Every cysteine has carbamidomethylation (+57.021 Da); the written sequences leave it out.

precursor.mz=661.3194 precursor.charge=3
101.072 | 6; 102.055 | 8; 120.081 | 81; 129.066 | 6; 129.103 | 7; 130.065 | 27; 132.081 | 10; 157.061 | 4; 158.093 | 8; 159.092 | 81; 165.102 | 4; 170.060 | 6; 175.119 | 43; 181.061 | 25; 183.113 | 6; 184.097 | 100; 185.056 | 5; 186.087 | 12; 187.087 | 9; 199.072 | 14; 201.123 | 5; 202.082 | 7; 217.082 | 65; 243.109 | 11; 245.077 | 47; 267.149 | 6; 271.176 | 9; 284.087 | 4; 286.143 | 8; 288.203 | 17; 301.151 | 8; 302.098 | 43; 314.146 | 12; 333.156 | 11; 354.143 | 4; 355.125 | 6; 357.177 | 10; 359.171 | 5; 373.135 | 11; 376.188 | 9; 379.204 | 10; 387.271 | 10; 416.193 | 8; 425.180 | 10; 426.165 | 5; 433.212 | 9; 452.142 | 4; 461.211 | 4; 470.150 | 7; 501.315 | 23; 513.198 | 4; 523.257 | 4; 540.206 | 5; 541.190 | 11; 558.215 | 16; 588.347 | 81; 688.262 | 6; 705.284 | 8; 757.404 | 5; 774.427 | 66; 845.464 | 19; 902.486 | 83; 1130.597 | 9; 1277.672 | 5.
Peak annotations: 175.119 y1 +R; 288.203 y2 +L; 387.271 y3 +V; 501.315 y4 +N; 588.347 y5 +S; 774.427 y6 +W; 845.464 y7 +A; 902.486 y8 +G; 1130.597 y9 +K(+100.02); 1277.672 y10 +F; 245.077 b2 +DE; 302.098 b3 +G; 373.135 b4 +A; 558.215 b6 +NA; 705.284 b7 +F; 158.093 y1-NH3; 271.176 y2-NH3; 757.404 y6-NH3; 379.204 y6-NH3(2+); 284.087 b3-H2O; 355.125 b4-H2O; 470.150 b5-NH3; 540.206 b6-H2O; 541.190 b6-NH3; 688.262 b7-NH3; 217.082 a2; 101.072 internal-GA-CO; 129.066 internal-GA; 186.087 internal-AN; 202.082 internal-SN; 243.109 internal-GAN; 301.151 internal-SNV; 314.146 internal-GANA; 333.156 internal-NAF; 357.177 internal-K(+100.02)GA; 376.188 internal-FK(+100.02); 433.212 internal-FK(+100.02)G; 523.257 internal-FFK(+100.02); 102.055 E immonium; 120.081 F immonium; 159.092 W immonium
Interpretation: DEGANAFFK(+100.02)GAWSNVLR
Reliability: 99%
Alternative assignments: none in contention
Mods: succinylation on K9; Molecular formula: C89H128N24O28; Calculated mass: 1980.9330 Da; Precursor error: +1.7 ppm; Intensity explained: 76%; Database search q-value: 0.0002; From protein: ADP/ATP translocase 1 (Slc25a4, P48962); Position in protein: 264-280

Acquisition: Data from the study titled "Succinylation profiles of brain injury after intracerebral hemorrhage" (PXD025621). Biological source: Mus musculus. The study asks how lysine succinylation of brain proteins changes after intracerebral hemorrhage in mice. Hemorrhage was induced by collagenase injection into the left striatum, with saline-injected sham controls. Brain tissue was taken 3 days later for label-free quantitative succinylproteomics, with three biological replicates per group. Conditions of this sample: strain: C57BL/6; material: brain tissue; treatment: sham (saline injection); time: 3 days after surgery; extract: succinyllysine-enriched peptides. The protease used was trypsin. MS instrument: Q Exactive HF | fragmentation: HCD.